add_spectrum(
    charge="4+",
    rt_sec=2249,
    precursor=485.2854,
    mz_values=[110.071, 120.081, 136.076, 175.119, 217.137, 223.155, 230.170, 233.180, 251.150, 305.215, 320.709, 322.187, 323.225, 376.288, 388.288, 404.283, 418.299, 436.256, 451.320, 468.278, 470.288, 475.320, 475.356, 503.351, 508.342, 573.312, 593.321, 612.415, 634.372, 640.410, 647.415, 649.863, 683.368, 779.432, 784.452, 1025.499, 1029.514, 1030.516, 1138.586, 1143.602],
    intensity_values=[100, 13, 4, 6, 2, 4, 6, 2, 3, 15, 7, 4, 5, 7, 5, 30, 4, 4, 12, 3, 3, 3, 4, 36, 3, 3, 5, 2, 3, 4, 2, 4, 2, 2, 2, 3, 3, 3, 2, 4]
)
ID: (+304.21)-VVHIMDFQRGK(+304.21)
Probability correct: 0.99
Not ruled out: nothing close
Modified residues: a TMTpro tag on the N-terminus and a TMTpro tag on K11 | Chemical formula: C75[13C]14H146N20[15N]4O21S | Calculated mass: 1937.1166 Da | Error: -2.1 ppm | Share of listed intensity explained: 77% | Bonds covered: 7 of 10 | Protein's organism: Homo sapiens | Neutral mass: 1937.112 Da | Residues whose order the peaks leave open: M5-D6, F7-R9
Fragment annotation: 110.07 -> immonium H; 503.35 -> b2; 404.28 -> b1; 305.22 -> intact tag; 120.08 -> immonium F; 451.32 -> y1; 320.71 -> b3^2; 376.29 -> a1; 593.32 -> y7^2; 223.16 -> internal-HI-CO; 640.41 -> b3; 649.86 -> y8^2; 475.36 -> a2; 508.34 -> y2; 251.15 -> internal-HI; 470.29 -> y5^2; 612.42 -> a3; 647.42 -> y3-NH3

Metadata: Species of origin: Homo sapiens. Sample conditions: strain: LNCaP; material: nuclear lysate. Peptides were generated by digestion with trypsin. Setup: Orbitrap Exploris 480, HCD.